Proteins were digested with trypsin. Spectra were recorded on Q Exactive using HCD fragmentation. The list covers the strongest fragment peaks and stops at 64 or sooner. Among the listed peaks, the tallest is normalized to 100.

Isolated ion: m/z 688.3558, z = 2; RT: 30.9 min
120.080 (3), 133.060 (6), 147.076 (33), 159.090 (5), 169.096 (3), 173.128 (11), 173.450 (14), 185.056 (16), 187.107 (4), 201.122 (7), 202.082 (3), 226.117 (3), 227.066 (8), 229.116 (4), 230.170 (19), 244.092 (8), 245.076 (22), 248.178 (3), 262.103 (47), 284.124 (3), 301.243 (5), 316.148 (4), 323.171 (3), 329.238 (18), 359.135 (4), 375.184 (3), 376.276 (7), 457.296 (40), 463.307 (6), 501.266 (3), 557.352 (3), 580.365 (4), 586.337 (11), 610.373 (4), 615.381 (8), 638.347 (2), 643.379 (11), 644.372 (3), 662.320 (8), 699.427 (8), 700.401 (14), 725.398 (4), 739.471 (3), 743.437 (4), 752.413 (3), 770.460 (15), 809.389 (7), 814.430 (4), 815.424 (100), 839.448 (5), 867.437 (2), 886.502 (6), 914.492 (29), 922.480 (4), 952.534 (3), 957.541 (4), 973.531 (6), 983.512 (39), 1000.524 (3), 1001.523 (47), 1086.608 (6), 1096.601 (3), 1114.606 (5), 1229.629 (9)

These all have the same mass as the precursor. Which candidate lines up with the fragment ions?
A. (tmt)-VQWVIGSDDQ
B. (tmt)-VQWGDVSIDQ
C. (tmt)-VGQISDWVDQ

B: (tmt)-VQWGDVSIDQ.

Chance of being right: 0.99
Assignments: b5 815.424, b7 1001.523, y2 262.103, b2 457.296, b7-H2O 983.512, y1 147.076, b6 914.492, y2-NH3 245.076, whole tag 230.170, b1 329.238, b4 700.401, b3 643.379, internal SI-CO 173.128, b9 1229.629, a3 615.381, y2-H2O 244.092, internal SI 201.122, a8 1086.608, a6 886.502, a7 973.531, a1 301.243, Imm-W 159.090, b8 1114.606, internal SID 316.148, internal VS 187.107, internal WGD 359.135, internal ID 229.116, b8-H2O 1096.601, internal VS-H2O 169.096, y3 375.184